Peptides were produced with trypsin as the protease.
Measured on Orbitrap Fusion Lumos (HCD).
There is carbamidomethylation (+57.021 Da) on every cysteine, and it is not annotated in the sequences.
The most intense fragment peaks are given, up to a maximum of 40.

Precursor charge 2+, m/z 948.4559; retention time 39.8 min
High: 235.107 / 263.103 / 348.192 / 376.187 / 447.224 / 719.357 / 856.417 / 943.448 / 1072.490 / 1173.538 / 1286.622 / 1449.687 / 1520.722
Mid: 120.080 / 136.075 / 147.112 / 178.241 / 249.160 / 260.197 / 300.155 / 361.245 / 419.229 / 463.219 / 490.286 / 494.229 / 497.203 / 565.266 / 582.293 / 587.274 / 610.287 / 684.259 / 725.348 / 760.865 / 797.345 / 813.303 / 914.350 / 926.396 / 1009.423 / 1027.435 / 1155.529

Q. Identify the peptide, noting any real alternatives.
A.
#1 FDIAYITESHNDETLK, 99%

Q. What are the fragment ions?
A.
  120.080 imm. F
  136.075 imm. Y
  147.112 y1+
  235.107 a2+
  260.197 y2+
  263.103 b2+
  300.155 internal DIA
  348.192 a3+
  361.245 y3+
  376.187 b3+
  419.229 a4+
  447.224 b4+
  463.219 y8-H2O++
  490.286 y4+
  582.293 a5+
  587.274 y10++
  610.287 b5+
  719.357 y6+
  725.348 y12++
  760.865 y13++
  856.417 y7+
  943.448 y8+
  1072.490 y9+
  1155.529 y10-H2O+
  1173.538 y10+
  1286.622 y11+
  1449.687 y12+
  1520.722 y13+

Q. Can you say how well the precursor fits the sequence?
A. The theoretical m/z is 948.4547, which gives an error of +1.3 ppm.

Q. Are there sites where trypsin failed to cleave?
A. Missed cleavages: none.